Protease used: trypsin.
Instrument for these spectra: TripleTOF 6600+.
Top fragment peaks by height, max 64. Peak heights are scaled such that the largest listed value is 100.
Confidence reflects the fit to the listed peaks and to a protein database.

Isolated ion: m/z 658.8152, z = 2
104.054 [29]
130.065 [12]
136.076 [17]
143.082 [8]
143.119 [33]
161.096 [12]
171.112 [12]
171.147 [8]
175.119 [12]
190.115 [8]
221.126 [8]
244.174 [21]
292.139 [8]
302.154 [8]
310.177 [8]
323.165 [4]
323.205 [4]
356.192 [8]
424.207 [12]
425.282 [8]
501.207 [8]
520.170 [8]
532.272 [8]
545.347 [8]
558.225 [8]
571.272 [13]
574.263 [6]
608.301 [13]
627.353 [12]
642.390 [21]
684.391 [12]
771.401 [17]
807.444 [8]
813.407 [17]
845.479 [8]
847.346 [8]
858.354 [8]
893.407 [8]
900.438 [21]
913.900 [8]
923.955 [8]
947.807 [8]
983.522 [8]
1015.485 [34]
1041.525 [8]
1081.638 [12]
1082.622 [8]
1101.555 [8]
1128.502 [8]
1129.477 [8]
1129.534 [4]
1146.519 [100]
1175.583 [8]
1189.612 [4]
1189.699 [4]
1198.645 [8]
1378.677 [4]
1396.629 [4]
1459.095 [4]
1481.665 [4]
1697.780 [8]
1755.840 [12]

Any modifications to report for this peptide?
No, nothing to report.

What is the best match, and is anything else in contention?
GIMDESLFNYK, 99%

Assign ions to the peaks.
104.05 is immonium M; 136.08 is immonium Y; 143.12 is a(2); 171.11 is b(2); 302.15 is b(3); 310.18 is y(2); 771.40 is y(6); 893.41 is b(8); 900.44 is y(7); 1015.49 is y(8); 1128.50 is y(9)-H2O; 1129.48 is y(9)-NH3; 1146.52 is y(9)

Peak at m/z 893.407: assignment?
m/z 893.407 is assigned as b(8), that is, the first 8 residues (GIMDESLF), charge 1+.

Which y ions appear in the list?
y2, y6, y7, y8 and y9.

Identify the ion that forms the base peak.
m/z 1146.519 is due to y(9), that is, the last 9 residues (MDESLFNYK), charge 1+.